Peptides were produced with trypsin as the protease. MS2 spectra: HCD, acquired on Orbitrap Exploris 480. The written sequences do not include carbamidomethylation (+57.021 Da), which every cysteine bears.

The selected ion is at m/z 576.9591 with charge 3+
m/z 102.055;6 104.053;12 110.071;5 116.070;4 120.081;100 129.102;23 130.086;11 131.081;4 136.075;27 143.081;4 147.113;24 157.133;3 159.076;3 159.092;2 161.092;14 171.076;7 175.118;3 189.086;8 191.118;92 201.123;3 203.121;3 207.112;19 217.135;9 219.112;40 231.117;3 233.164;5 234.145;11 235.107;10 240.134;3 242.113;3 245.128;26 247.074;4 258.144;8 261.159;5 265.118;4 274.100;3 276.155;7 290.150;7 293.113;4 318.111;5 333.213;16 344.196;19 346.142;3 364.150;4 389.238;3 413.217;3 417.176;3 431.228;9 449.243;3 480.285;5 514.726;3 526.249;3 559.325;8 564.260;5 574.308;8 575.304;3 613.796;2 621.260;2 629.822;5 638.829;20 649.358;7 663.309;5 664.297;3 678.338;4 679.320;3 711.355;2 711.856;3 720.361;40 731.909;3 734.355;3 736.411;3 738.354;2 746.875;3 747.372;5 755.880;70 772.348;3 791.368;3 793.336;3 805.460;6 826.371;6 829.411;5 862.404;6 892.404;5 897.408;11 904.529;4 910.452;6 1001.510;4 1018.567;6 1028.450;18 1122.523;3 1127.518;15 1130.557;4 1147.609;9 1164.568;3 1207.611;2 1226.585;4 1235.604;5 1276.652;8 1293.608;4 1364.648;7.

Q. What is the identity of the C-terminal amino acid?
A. It is lysine (K).

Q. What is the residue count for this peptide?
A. A total of 14 residues.

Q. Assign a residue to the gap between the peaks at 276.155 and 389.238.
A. A gap of 113.083 fits leucine or isoleucine (L/I), residue mass 113.084.

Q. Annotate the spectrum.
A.
E immonium	102.055
F immonium	120.081
y1-18	129.102
y1-17	130.086
Y immonium	136.075
y1	147.113
a2	191.118
internal-AY-28	207.112
b2	219.112
internal-AY	235.107
y2-18	258.144
internal-YE-28	265.118
y2	276.155
b3	290.150
internal-YE	293.113
internal-AYE-18	346.142
internal-AYE	364.150
y3	389.238
y9^2+	574.308
y10-18^2+	629.822
y10^2+	638.829
y5	649.358
y11-18^2+	711.355
y11-18^2+ M+1	711.856
y11^2+	720.361
y12-18^2+	746.875
y12-17^2+	747.372
y12^2+	755.880
y6	805.460
y13^2+	829.411
y7	904.529
y8	1018.567
y9	1147.609
y10	1276.652

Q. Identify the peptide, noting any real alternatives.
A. AFAYEENVRPYLEK (very high)
Likely co-fragmented peptide: TSADMVVMAYHDTYK, charge 3, m/z 577.93; its peaks: b2 189.086, y4 526.249, y5 663.309, y6 826.371, y7 897.408, y8 1028.450, y9 1127.518, y10 1226.585